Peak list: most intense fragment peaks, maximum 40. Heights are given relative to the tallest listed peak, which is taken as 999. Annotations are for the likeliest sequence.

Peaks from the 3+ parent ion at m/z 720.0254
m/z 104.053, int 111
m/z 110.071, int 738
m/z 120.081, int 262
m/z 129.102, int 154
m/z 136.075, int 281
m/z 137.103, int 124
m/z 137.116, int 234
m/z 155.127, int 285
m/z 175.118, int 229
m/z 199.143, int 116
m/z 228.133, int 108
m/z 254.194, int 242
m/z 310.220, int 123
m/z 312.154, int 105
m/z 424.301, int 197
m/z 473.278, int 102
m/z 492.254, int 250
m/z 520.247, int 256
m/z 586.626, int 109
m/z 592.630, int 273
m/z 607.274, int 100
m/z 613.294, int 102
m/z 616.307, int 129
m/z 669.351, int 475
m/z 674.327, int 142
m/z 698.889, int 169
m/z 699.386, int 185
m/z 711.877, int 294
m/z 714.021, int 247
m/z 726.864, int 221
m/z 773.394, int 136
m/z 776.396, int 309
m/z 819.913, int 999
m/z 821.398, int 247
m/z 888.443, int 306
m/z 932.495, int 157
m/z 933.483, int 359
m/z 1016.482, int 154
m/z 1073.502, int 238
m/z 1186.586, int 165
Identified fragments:
175.118  y1
933.483  y9
669.351  y12^2
726.864  y13^2
888.443  y16^2
616.307  y17^3
312.154  b3
520.247  b5
607.274  b6
613.294  b11^2
776.396  b15^2
819.913  b16^2
492.254  a5
714.021  p-18^3
104.053  immonium M
110.071  immonium H
120.081  immonium F
Rank 1: [Gln->pyro-Glu]-QSLAHSVDFTRPGTASTMLR
Confidence: 0.99
PTMs: cyclisation to pyroglutamate on the N-terminus | Molecular formula: C92H148N28O30S | Theoretical neutral mass: 2157.0637 Da | Cleavages seen: 10 of 19 | Protein match: LisH domain-containing protein ARMC9 (ARMC9, Q7Z3E5) | Taxon: Homo sapiens | Residues the ladder does not order: Q1-L3, F9-R11, P12-A15, T17-L19

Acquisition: The sample was obtained from Homo sapiens. Sample details: material: cultured cells; method: SILAC triplex (light, medium, heavy), Q Exactive HCD DDA; mixed cell types: embryonic stem cells, embryonic stem cell-derived MSC, bone marrow-derived MSC; extract: cytosolic protein fraction; fraction: 12. Proteolysis: trypsin. Precursors were fragmented using HCD.